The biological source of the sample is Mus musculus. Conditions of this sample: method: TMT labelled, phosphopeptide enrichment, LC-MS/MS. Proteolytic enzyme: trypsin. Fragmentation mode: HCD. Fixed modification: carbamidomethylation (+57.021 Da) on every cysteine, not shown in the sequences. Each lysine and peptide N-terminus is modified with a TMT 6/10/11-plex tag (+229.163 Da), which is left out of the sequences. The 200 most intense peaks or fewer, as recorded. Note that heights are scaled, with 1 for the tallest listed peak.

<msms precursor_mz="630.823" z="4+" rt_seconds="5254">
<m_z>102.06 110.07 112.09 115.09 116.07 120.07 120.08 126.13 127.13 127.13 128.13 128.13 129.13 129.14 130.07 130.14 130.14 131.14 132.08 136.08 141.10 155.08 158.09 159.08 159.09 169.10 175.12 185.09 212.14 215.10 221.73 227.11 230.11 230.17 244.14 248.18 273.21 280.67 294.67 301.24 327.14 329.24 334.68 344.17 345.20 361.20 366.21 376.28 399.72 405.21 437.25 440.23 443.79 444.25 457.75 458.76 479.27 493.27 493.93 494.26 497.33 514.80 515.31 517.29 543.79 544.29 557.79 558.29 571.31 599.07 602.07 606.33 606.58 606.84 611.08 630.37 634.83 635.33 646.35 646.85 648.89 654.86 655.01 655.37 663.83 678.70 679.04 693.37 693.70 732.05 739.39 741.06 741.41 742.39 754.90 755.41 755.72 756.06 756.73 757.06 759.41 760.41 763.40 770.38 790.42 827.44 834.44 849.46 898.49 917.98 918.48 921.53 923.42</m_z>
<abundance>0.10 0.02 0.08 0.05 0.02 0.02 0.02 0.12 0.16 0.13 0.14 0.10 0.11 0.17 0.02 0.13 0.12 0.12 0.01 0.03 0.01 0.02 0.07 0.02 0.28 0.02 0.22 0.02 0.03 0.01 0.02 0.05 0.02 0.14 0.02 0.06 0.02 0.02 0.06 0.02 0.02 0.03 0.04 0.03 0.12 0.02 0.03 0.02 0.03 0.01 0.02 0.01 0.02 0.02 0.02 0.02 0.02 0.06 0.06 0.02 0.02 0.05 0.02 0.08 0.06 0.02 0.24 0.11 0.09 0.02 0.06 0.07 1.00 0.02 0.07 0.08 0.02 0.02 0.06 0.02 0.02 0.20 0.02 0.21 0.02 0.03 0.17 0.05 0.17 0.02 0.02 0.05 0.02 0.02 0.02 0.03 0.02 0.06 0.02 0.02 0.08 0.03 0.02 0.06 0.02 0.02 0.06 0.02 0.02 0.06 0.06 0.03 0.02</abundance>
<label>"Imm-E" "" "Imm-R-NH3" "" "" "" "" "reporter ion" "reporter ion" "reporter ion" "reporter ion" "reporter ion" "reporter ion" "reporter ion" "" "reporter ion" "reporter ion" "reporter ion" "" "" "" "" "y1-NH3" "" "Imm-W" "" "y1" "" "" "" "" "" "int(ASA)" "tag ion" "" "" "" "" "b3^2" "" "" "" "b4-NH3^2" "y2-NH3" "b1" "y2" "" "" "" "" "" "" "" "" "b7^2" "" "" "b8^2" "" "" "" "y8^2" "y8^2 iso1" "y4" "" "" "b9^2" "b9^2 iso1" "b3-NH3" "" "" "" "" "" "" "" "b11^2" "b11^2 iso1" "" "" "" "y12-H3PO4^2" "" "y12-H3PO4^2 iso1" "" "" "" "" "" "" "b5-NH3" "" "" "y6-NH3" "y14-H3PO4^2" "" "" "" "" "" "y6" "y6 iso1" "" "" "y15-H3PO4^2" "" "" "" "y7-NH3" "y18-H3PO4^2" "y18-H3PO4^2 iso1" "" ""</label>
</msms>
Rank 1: DSRPASAAEPGGS(ph)LRELGVWR, near certain, 99%
Modified residues: phosphorylation on S13
Formula: C102[13C]4H172N32[15N]O36P
Monoisotopic mass: 2519.2485 Da
Matched intensity: 54%
Cleavages seen: 11 of 20
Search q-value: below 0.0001
Taxon: Mus musculus
Measured neutral mass: 2519.263 Da